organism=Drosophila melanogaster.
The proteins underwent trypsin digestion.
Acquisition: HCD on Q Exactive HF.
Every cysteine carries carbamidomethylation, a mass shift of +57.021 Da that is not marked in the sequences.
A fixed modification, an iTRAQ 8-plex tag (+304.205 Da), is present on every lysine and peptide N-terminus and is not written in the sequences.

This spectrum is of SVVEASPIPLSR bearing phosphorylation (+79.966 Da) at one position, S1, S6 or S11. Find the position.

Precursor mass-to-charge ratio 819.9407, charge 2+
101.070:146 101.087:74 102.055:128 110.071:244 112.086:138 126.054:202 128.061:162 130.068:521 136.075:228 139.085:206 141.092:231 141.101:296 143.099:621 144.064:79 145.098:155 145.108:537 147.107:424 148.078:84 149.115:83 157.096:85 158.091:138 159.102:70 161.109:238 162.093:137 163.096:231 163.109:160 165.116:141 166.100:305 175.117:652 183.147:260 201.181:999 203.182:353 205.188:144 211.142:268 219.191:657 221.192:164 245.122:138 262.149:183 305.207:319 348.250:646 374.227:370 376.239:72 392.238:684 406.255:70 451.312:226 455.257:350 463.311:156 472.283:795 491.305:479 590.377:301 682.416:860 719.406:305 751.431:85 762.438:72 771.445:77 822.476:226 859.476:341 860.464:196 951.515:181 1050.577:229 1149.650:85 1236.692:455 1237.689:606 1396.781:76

The ions b1 at 392.238, b2 at 491.305 and b4 at 719.406 fit S6 and not S1. Ion evidence (y2 at 262.149, y4 at 472.283 and y6 at 682.416) fits S6, not S11. The modified site is S6, giving SVVEAS[+79.9663]PIPLSR.

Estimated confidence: 99%
Peak identities: 102.055 (immonium E) | 112.086 (immonium R-NH3) | 158.091 (y1-NH3) | 175.117 (y1) | 245.122 (y2-NH3) | 262.149 (y2) | 305.207 (cleaved tag) | 392.238 (b1) | 455.257 (y4-NH3) | 463.311 (a2) | 472.283 (y4) | 491.305 (b2) | 590.377 (b3) | 682.416 (y6) | 719.406 (b4) | 751.431 (y7-H3PO4) | 822.476 (y8-H3PO4) | 859.476 (b6-H3PO4) | 951.515 (y9-H3PO4) | 1050.577 (y10-H3PO4) | 1149.650 (y11-H3PO4)